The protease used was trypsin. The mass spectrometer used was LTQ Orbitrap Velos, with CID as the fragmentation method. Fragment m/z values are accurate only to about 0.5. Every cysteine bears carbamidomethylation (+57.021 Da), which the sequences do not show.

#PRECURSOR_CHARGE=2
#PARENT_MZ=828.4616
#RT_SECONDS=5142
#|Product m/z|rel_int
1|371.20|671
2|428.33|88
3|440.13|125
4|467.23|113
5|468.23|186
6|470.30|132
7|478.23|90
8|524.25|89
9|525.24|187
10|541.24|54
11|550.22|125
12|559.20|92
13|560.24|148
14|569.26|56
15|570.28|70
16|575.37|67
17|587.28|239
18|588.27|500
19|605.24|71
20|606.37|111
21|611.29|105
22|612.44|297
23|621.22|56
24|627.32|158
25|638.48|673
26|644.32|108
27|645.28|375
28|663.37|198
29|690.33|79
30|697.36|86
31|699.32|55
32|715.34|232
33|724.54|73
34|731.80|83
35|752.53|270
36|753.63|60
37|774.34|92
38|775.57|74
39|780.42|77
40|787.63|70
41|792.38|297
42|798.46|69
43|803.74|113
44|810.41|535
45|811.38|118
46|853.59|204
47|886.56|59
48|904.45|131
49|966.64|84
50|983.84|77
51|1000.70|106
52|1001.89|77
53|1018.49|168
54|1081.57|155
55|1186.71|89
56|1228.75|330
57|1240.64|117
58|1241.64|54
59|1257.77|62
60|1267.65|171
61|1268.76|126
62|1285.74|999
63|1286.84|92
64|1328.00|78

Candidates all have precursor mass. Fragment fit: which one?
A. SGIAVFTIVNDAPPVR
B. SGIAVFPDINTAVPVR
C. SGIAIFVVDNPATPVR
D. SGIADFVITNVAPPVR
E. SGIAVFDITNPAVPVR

E, sequence SGIAVFDITNPAVPVR. How many b and y ions does each candidate match? 9 for A, 11 for B, 4 for C, 13 for D and 18 for E.

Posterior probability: 99%
Labelled peaks: 371.20 (y3), 428.33 (b5), 470.30 (y4), 524.25 (y5-NH3), 575.37 (b6), 638.48 (y6), 690.33 (b7), 752.53 (y7), 753.63 (y7 13C), 853.59 (y8), 886.56 (b9-H2O), 904.45 (b9), 966.64 (y9), 1018.49 (b10), 1081.57 (y10), 1186.71 (b12), 1228.75 (y11), 1257.77 (a13), 1267.65 (b13-H2O), 1268.76 (b13-H2O 13C), 1285.74 (b13), 1286.84 (b13 13C)